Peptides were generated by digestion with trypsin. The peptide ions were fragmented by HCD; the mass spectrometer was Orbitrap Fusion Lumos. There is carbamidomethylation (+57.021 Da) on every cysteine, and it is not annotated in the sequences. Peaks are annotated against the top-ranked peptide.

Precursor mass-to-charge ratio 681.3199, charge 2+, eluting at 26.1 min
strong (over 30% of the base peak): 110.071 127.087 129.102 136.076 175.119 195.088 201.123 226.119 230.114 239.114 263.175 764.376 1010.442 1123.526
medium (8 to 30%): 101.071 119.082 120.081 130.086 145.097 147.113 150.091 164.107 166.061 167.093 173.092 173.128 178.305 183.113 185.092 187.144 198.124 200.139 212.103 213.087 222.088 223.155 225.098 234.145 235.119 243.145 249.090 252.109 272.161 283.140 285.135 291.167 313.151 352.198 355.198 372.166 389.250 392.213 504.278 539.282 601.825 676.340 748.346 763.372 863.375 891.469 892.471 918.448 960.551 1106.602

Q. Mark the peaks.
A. [(175.119, "y1 +R"), (389.250, "y3 +IT"), (504.278, "y4 +D"), (748.346, "y6 +ED"), (863.375, "y7 +D"), (1010.442, "y8 +F"), (1123.526, "y9 +L"), (239.114, "b2 +TH"), (352.198, "b3 +L"), (110.071, "Imm-H"), (120.081, "Imm-F")]

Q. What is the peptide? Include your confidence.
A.
* THLFDEDDITR, confident, 99%

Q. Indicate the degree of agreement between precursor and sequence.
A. The mass error is -0.5 ppm, as the calculated m/z is 681.3202.

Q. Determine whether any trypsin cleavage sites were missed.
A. Missed sites: 0.

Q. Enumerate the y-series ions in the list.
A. y1, y3, y4, y6, y7, y8 and y9.

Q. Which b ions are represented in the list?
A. b2 and b3.